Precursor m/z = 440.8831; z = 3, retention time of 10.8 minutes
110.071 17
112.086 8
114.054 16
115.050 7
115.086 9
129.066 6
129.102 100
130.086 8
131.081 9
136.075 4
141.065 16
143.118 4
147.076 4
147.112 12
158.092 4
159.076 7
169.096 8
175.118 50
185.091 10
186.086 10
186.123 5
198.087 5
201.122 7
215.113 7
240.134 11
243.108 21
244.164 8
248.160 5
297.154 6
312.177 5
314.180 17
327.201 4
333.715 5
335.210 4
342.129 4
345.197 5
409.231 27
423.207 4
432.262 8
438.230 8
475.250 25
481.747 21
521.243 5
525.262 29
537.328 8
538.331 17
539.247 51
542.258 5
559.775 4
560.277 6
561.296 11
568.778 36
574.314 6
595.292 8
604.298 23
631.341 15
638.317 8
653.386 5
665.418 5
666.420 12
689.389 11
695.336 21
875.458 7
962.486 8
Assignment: [Acetyl]-AASSSGEKEKER [very strong, 99%]
Mods: acetylation on the N-terminus
Mass error: -3.2 ppm
Matched intensity: 31%
Bonds covered: 8 of 11
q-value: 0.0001
Protein: Mediator of RNA polymerase II transcription subunit 4 (MED4, Q9NPJ6)
Protein positions: 2-13
Measured neutral mass: 1319.627 Da
Assignments: y1 (175.118), y4 (561.296), y5 (689.389), y5++ (345.197), y7 (875.458), y7++ (438.230), y8 (962.486), y8++ (481.747), y9++ (525.262), y10++ (568.778), y11++ (604.298), b1 (114.054), b2 (185.091), y1-NH3 (158.092), y10-H2O++ (559.775), y11-H2O++ (595.292), immonium R-NH3 (112.086)
Probable second peptide in the scan: GGAGVGSM[Oxidation]TK, charge 2, m/z 440.71; its peaks: b2 (115.050), y1 (147.112), b3 (186.086), b4 (243.108), y2 (248.160), y5 (539.247), y6 (638.317), y7 (695.336)

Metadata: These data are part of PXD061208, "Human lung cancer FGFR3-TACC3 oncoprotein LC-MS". The sample originates from Homo sapiens. Proteins were subjected to digestion with trypsin. MS2 spectra: HCD, acquired on Orbitrap Exploris 480.